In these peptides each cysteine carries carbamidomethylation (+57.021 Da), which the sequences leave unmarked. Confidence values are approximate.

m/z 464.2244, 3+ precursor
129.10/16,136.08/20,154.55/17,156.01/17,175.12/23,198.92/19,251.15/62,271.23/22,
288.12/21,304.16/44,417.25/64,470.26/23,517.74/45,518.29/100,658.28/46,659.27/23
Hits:
1. LHYEDSQTLER - very high
Modified residues: none
Precursor error: -0.8 ppm
Explained intensity: 64%
Protein match: NADH-quinone oxidoreductase subunit 1 (nqo1, A0A0D8FWY3)
Position in protein: 10-20
Observed mass: 1389.651 Da
Order taken from the database: L1-H2, Y3-D5, S6-Q7
Fragment assignments:
ion	m/z
y1	175.12
y2	304.16
y3	417.25
y4	518.29
b2	251.15
b5	658.28
imm. Y	136.08

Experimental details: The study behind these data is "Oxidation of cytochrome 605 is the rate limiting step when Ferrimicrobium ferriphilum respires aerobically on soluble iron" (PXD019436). Sample: Ferrimicrobium acidiphilum DSM 19497. Digested with trypsin. Instrument: Orbitrap Fusion, HCD.